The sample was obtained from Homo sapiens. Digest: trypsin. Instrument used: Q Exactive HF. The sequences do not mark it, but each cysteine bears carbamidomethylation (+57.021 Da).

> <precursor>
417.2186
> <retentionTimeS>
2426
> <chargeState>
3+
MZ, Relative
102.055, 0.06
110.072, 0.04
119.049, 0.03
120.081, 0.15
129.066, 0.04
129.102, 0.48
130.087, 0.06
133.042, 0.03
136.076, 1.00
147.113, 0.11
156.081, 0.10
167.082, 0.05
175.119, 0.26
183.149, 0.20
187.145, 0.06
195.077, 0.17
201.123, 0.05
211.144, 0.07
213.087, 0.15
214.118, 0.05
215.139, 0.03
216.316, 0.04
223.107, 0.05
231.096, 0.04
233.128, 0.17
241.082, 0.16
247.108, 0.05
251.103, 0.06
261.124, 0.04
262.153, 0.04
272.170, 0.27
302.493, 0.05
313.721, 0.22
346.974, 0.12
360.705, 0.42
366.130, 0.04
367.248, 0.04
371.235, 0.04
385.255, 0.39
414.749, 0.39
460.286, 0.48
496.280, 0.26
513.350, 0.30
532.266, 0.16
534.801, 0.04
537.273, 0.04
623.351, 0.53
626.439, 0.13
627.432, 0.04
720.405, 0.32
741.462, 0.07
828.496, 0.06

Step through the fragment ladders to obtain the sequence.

The precursor at m/z 417.2186 with charge 3+ has a neutral mass of 1248.634 Da.

We read the y series from the C-terminus, starting from water plus a proton (19.018):
y1 175.119: +156.101 = R
y2 272.170: +97.051 = P
y3 385.255: +113.085 = L/I
y4 513.350: +128.095 = K
y5 626.439: +113.089 = L/I
y6 741.462: +115.023 = perhaps D
y7 828.496: +87.034 = S
Whole peptide (MH+) minus the last y ion: 421.15 = residues left unassigned

That gives <421.15>S<115.023>LKLPR; these steps do not settle the rest. Read L as L or I.

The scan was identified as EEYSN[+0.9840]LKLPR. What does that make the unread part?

The gap of 421.15 is EEY, calculated 421.149.
The gap of 115.023 is N[+0.9840], calculated 115.027.
The whole peptide comes to 1248.635 Da, against 1248.634 measured.

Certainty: 99%
Annotated peaks: 102.055 is a1; 136.076 is imm. Y; 175.119 is y1; 183.149 is internal-LP-CO; 211.144 is internal-LP; 223.107 is internal-YS-CO; 231.096 is a2; 241.082 is b2-H2O; 251.103 is internal-YS; 272.170 is y2; 313.721 is y5²⁺; 366.130 is internal-YSN[+0.9840]; 367.248 is y3-H2O; 371.235 is y6²⁺; 385.255 is y3; 414.749 is y7²⁺; 496.280 is y8²⁺; 513.350 is y4; 626.439 is y5; 741.462 is y6; 828.496 is y7